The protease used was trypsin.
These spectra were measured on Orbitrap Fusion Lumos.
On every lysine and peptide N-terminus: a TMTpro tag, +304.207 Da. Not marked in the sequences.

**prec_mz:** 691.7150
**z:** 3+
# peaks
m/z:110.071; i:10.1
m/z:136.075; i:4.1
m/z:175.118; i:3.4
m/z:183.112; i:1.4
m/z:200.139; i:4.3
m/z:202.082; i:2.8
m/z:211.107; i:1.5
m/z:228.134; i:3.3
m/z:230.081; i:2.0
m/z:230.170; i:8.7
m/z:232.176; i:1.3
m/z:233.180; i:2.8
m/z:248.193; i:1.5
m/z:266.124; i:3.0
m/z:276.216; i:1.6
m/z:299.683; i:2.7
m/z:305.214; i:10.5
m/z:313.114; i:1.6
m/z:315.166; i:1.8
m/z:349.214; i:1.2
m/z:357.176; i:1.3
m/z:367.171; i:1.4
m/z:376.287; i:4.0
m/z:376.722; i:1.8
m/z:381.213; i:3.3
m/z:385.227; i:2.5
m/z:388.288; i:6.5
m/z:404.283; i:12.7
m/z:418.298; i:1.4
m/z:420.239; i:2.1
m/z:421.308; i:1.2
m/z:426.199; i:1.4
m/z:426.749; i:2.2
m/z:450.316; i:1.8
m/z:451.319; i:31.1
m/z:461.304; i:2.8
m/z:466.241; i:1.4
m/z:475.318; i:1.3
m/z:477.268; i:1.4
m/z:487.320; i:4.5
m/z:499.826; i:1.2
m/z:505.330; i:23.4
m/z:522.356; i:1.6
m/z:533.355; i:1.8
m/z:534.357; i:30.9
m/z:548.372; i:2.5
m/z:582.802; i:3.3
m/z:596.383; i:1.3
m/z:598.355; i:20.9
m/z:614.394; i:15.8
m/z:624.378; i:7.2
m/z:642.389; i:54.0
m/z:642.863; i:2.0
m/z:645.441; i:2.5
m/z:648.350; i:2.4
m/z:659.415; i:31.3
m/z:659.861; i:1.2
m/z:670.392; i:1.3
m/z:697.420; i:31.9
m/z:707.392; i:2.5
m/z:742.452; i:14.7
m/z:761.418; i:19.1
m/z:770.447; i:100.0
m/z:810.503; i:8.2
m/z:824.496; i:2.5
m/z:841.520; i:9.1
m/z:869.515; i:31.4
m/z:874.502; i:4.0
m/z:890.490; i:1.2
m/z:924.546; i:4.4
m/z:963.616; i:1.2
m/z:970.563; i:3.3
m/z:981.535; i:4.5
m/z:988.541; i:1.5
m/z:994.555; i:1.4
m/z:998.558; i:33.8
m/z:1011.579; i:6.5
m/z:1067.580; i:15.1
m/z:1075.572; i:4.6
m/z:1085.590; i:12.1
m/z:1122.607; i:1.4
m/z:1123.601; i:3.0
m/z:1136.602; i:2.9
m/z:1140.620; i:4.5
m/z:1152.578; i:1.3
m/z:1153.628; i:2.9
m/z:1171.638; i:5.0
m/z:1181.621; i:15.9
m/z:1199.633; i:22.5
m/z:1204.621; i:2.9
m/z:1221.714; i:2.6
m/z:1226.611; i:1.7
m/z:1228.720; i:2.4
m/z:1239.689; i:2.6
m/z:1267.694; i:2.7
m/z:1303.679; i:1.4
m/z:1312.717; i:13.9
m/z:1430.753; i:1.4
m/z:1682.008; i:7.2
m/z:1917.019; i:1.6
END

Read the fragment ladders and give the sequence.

Neutral mass 2072.123 Da (precursor m/z 691.7150, 3+).

y series, read from the C-terminus, starting from water plus a proton (19.018):
y1 451.319: +432.301 = K(+304.21)
y2 598.355: +147.036 = M(+15.99)
y3 761.418: +163.063 = Y
y4 874.502: +113.084 = L/I
y5 988.541: +114.039 = N
y6 1075.572: +87.031 = S
y7 1204.621: +129.049 = E
y8 1303.679: +99.058 = V
Interval from the last y ion to the full peptide (MH+): 769.45 = residues left unassigned

For the b series, read from the N-terminus and start from a proton (1.007):
b1 404.283: +403.276 = V with the terminal +304.21
b2 505.330: +101.047 = T
b3 642.389: +137.059 = H
b4 770.447: +128.058 = Q
b5 869.515: +99.068 = V
b6 998.558: +129.043 = E
b7 1085.590: +87.032 = S
b8 1199.633: +114.043 = N
b9 1312.717: +113.084 = L/I
What is left from the last b ion to MH+ less water: 742.40 = residues left unassigned

The matching peptide is VTHQVESNLYM(ox)K; 2072.122 Da is its calculated mass. Caveat: nothing in these steps tells L from I.

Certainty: confident
Peak labels: b4 (770.45); b3 (642.39); b6 (998.56); y3-CH4SO (697.42); b5 (869.52); y1 (451.32); y2-CH4SO (534.36); b2 (505.33); b8 (1199.63); y2 (598.36); y3 (761.42); b8-H2O (1181.62); a3 (614.39); b7-H2O (1067.58); a4 (742.45); b9 (1312.72); b1 (404.28); b7 (1085.59); tag ion (305.21); imm H (110.07); a5 (841.52); y4-CH4SO (810.50); b3-H2O (624.38); y6-CH4SO (1011.58); a8 (1171.64); y6 (1075.57); b6-NH3 (981.54); y7-CH4SO (1140.62); b2-H2O (487.32); y5-CH4SO (924.55); internal-QV-CO (200.14); imm Y (136.08); y4 (874.50); a1 (376.29); y3 2+ (381.21); a6 (970.56); internal-QV (228.13); internal-HQ (266.12); y7 (1204.62); internal-SN (202.08); y2 2+ (299.68); y8-CH4SO (1239.69); b9-NH3 2+ (648.35); b5-NH3 2+ (426.75); internal-SNL (315.17); b4-H2O 2+ (376.72); y5 (988.54); y8 (1303.68); internal-THQV (466.24); internal-THQ (367.17); internal-QVE (357.18); y3-CH4SO 2+ (349.21)